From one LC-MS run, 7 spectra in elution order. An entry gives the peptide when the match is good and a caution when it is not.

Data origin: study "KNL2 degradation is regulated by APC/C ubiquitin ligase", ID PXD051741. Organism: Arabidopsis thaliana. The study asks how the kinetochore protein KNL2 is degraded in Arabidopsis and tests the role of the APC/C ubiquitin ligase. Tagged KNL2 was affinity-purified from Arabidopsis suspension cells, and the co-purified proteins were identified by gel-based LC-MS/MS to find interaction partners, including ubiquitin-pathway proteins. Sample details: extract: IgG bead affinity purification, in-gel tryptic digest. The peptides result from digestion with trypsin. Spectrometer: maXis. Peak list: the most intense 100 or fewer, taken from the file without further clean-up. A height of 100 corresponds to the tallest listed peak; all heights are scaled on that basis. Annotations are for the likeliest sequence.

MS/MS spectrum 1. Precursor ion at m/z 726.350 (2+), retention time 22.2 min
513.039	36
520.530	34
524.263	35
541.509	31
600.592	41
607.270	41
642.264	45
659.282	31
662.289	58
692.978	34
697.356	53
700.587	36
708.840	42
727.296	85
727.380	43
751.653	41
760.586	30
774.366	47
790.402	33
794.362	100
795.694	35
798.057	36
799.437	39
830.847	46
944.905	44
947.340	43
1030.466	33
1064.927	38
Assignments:
y5 790.402
b6 662.289
Peptide call: GFRADDWRC(cam)LR (prob. 55%)

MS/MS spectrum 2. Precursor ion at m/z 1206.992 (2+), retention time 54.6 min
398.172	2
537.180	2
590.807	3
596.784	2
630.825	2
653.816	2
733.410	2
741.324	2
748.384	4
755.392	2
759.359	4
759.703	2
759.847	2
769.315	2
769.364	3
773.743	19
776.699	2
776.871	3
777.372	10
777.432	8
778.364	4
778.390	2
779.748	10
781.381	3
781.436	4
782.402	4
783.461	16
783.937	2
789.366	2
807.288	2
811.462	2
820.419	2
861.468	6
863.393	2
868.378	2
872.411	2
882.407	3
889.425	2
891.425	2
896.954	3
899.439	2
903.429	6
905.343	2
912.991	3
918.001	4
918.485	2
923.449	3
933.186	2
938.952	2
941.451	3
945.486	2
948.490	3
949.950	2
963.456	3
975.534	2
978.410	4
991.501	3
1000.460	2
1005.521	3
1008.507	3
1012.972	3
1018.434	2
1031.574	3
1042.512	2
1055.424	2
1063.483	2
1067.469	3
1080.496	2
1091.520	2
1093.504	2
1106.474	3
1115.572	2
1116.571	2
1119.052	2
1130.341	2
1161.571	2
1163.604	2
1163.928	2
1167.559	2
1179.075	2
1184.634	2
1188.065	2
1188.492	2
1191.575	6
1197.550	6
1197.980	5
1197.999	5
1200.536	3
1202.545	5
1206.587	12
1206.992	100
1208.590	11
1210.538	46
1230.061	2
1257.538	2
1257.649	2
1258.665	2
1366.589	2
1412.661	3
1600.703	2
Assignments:
y7 863.393
y8 +D 978.410
y9 +Q 1106.474
y11 +M(ox)L 1366.589
y13 +SF 1600.703
b4 537.180
y10-NH3 1202.545
prec-H2O++ 1197.980
prec++ 1206.992
Peptide call: YEEDFESFM(ox)LQDTSSYYSR (prob. 90%)

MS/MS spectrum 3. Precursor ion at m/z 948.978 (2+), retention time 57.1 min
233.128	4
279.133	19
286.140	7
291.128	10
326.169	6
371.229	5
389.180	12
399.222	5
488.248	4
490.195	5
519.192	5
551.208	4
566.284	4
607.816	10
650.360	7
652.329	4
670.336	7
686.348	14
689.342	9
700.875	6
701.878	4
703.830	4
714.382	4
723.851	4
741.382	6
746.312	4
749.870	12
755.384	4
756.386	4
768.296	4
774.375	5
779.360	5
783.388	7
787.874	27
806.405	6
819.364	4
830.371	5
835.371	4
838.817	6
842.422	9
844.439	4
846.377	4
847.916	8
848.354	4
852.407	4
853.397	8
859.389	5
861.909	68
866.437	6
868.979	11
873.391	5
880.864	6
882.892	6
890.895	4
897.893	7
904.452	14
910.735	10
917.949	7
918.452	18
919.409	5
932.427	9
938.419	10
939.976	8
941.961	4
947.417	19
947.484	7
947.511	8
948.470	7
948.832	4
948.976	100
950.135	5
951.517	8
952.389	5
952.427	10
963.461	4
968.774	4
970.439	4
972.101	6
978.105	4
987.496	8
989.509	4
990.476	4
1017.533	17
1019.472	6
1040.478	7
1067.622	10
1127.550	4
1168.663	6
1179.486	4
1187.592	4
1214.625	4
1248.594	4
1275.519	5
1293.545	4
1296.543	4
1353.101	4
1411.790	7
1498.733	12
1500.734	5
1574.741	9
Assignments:
y10 1187.592
y13 +PDV 1498.733
y13++ 749.870
y14++ +I 806.405
b3 +GID 286.140
b4 +I 399.222
b10 1017.533
a4 371.229
prec-H2O++ 939.976
prec++ 948.976
Peptide call: GIDIPDVAHVINYDMPK (prob. 90%)

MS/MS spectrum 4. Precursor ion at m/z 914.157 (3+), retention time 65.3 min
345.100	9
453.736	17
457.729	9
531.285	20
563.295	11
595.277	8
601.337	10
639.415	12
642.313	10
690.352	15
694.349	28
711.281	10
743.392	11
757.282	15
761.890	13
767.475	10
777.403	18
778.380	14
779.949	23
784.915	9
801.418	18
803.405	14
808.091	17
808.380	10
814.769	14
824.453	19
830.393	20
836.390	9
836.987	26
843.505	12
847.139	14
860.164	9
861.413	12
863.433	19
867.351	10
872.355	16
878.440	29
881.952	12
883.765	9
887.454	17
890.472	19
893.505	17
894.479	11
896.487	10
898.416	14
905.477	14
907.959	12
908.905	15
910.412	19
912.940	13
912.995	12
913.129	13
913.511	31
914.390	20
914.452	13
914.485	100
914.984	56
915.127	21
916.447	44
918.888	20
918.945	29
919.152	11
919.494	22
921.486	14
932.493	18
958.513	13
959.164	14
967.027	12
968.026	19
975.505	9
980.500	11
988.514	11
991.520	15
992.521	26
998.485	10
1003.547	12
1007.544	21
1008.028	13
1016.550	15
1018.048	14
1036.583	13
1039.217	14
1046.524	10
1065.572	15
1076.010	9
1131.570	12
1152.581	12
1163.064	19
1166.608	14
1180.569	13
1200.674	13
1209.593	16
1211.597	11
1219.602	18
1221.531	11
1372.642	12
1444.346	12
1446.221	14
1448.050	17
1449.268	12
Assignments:
y5 531.285
y6 +Y 694.349
y8 +SL 894.479
y9 +L 1007.544
y21++ 1166.608
y24+++ +LHS 890.472
b12 1200.674
y13-H2O++ 761.890
b6-H2O 601.337
b8-NH3 801.418
b18-H2O++ 958.513
Peptide call: ALHSPIAQATPIYEQLLSLYPTSAR (prob. 65%)

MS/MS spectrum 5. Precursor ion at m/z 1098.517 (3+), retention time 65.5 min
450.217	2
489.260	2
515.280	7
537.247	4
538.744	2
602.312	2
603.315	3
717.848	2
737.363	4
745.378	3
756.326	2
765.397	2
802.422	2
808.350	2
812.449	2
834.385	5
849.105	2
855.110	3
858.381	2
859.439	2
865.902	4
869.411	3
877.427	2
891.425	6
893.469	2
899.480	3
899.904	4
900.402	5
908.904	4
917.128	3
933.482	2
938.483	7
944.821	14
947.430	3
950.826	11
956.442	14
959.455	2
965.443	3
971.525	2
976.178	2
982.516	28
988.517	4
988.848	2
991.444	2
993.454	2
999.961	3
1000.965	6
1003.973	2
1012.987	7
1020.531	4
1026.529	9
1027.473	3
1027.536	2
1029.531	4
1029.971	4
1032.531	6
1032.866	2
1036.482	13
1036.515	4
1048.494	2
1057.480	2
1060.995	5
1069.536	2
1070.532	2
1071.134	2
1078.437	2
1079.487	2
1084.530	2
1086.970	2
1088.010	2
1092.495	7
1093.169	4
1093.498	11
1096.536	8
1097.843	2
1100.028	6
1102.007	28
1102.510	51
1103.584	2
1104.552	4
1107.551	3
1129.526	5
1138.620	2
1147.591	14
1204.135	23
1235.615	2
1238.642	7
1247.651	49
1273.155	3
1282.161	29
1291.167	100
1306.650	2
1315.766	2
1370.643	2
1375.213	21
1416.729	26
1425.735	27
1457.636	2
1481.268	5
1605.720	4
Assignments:
y4 450.217
y5 +S 537.247
y7 +SL 737.363
y10 +GLE 1036.515
y11 +A 1107.551
y12 +Q 1235.615
y13 +A 1306.650
y14++ +Q 717.848
b7 756.326
b8 +L 869.411
b9 +S 956.442
b10 +T 1057.480
Peptide call: QQANDAQLSTM(ox)VAEQVEQAQAGLESLSSSEK (prob. 90%)

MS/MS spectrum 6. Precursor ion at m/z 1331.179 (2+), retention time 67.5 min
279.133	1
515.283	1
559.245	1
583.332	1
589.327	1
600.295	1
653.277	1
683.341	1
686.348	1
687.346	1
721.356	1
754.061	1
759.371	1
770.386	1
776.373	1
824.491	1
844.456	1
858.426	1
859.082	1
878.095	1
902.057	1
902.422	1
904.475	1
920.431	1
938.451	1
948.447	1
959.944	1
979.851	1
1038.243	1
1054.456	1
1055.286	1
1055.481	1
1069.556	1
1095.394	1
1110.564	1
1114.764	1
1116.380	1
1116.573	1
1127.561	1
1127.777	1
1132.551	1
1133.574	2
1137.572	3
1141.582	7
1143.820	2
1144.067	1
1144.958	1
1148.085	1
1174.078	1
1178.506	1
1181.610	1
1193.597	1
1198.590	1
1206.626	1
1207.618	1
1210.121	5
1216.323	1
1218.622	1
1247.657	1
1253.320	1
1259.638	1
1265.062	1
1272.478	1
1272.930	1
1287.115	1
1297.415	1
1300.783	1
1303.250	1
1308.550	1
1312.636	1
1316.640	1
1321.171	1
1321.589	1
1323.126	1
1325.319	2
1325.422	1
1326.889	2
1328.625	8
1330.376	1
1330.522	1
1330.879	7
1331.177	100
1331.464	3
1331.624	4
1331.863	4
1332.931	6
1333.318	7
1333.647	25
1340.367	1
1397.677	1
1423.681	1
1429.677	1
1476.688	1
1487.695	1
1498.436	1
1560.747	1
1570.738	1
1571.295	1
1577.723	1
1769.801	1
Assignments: none
Peptide call: no reliable match

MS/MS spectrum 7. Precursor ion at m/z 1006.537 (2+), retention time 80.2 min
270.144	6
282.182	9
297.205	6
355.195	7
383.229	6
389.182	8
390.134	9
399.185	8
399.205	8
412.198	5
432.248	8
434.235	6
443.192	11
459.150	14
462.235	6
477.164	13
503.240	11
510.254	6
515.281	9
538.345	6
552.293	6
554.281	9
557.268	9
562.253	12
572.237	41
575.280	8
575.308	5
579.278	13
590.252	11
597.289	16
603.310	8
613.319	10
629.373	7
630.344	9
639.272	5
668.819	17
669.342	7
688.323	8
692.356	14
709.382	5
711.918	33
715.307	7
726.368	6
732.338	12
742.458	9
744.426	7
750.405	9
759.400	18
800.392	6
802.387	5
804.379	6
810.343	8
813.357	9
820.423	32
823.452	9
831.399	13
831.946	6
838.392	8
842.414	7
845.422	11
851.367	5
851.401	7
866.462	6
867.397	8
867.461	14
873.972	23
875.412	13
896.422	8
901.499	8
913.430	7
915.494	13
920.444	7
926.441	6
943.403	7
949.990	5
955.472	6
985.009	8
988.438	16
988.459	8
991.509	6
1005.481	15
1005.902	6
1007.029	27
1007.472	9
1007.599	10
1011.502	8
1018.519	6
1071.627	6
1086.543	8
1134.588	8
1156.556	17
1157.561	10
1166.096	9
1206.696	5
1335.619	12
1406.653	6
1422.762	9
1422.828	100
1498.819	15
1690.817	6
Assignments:
y13 1422.828
y13++ 711.918
b3 +MEE 390.134
b4 +S 477.164
b5 +I 590.252
b4-H2O 459.150
b5-H2O 572.237
b8-H2O 896.422
a5 562.253
Peptide call: MEESIPQVVVLLEAAVER (prob. 60%)